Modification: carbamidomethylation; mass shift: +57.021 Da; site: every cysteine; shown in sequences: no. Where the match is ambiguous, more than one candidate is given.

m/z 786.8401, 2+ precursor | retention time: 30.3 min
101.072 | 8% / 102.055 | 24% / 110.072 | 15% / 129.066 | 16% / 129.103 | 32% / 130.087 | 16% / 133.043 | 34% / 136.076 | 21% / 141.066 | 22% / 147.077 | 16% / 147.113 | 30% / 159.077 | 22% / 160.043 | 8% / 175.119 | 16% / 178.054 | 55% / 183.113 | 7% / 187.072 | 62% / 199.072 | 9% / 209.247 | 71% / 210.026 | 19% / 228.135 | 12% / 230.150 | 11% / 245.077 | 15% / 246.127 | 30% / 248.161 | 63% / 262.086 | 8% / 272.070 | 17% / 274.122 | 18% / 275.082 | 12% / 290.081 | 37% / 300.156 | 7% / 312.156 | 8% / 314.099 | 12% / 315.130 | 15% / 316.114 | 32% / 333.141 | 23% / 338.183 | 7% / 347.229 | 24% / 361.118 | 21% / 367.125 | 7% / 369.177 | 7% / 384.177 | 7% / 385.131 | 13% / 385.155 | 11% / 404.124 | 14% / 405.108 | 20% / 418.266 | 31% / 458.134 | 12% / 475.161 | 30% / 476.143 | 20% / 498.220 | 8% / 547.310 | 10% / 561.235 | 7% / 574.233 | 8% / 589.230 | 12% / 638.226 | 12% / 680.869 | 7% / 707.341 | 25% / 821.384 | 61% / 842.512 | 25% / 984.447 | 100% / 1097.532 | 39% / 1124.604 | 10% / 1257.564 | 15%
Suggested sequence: ADECLYNCEAVTK (0.99)
Calculated monoisotopic mass: 1571.6596 Da | Precursor mass error: +3.8 ppm
What each peak is: 102.055 E immonium | 129.103 y1-H2O | 130.087 y1-NH3 | 133.043 C(cam) immonium | 136.076 Y immonium | 147.113 y1 | 159.077 a2 | 187.072 b2 | 230.150 y2-H2O | 245.077 internal DE | 246.127 internal CL-CO | 248.161 y2 | 262.086 internal EC-CO | 272.070 internal EC-H2O | 274.122 internal CL | 275.082 internal NC | 290.081 internal EC | 300.156 internal EAV | 316.114 b3 | 347.229 y3 | 361.118 internal CEA | 404.124 internal NCE | 405.108 internal DEC | 418.266 y4 | 458.134 b4-H2O | 475.161 internal NCEA | 476.143 b4 | 547.310 y5 | 561.235 a5 | 589.230 b5 | 707.341 y6 | 821.384 y7 | 984.447 y8 | 1097.532 y9 | 1257.564 y10

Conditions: The biological material was derived from Macrostomum lignano. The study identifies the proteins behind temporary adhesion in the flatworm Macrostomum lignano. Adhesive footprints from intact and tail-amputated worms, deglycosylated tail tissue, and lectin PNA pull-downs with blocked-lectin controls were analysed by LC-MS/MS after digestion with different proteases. Experimental condition: strain: DV1; material: tail tissue; extract: deglycosylated. The proteins had been digested by trypsin. Spectra were acquired by HCD fragmentation; the instrument was Q Exactive.